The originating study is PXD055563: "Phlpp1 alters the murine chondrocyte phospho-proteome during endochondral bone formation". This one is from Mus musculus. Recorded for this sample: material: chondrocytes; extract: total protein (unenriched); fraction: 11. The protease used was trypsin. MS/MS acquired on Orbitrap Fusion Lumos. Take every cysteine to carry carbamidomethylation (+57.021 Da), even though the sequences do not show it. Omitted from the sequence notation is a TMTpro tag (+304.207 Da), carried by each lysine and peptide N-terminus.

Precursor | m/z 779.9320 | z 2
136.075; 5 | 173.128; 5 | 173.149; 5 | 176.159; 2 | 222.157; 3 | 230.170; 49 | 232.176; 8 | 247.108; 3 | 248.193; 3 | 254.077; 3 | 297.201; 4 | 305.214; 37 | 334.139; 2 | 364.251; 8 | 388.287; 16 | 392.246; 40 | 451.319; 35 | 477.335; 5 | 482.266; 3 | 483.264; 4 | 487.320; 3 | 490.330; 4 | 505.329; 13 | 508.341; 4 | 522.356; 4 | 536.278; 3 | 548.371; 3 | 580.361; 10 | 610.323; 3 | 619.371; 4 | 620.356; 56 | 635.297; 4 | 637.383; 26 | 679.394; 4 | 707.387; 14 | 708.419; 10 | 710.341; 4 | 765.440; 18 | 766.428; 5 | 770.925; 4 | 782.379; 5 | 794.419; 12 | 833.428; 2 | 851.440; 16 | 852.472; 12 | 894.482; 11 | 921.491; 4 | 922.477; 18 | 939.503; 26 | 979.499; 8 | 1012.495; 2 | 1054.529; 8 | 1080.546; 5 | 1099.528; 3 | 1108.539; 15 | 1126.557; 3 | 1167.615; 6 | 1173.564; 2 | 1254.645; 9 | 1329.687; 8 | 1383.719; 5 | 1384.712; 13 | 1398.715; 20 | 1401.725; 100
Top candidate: SLDSSGAGEK (secure)
Formula: C53[13C]14H113N13[15N]4O24; Calculated mass: 1557.8495 Da; Error: -0.1 ppm; Explained intensity: 58%; Bonds covered: 9 of 9; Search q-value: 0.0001; Organism: Mus musculus; Measured neutral mass: 1557.849 Da
Identified fragments: b3 620.36; b1 392.25; whole tag 305.21; y1 451.32; y7 939.50; y3 637.38; b7 922.48; y5 765.44; b6 851.44; b9 1108.54; b4 707.39; b2 505.33; b5 794.42; y6 852.47; a7 894.48; y2 580.36; y4 708.42; a1 364.25; y8 1054.53; b8 979.50; y9 1167.62; a9 1080.55; a2 477.34; a5 766.43; y7-H2O 921.49; prec-H2O(2+) 770.93; a4 679.39; y3-H2O 619.37; b2-H2O 487.32; b6-H2O 833.43